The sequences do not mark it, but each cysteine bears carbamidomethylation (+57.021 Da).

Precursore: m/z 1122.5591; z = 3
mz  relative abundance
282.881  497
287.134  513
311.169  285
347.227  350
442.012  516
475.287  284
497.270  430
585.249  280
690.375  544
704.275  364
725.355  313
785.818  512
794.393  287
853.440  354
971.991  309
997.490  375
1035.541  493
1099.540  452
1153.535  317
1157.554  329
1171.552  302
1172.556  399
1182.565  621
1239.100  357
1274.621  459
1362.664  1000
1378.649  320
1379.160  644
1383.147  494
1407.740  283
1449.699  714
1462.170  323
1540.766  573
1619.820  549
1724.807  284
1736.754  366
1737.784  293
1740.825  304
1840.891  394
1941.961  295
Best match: SAQPLITDNLDGTVTVQYSPTEAGLHEMHIK [fairly confident]
Modified residues: none
Molecular formula: C146H233N39O50S
Calculated monoisotopic mass: 3364.6609 Da
Explained intensity: 33%
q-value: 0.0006
Protein: Filamin B (FLNB, A0A671XTP3)
Species: Sparus aurata
Precursor neutral mass: 3364.655 Da
Annotated peaks: 287.134 b3; 497.270 b5; 725.355 y13++; 794.393 y6; 1035.541 y9; 1099.540 y20++; 1362.664 y12; 1378.649 y25++; 1379.160 y25++ isotope; 1449.699 y13; 1740.825 y15

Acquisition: Species of origin: Sparus aurata. Sample details: material: skin mucus; treatment: hypoxia. Protease used: trypsin. MS instrument: Q Exactive.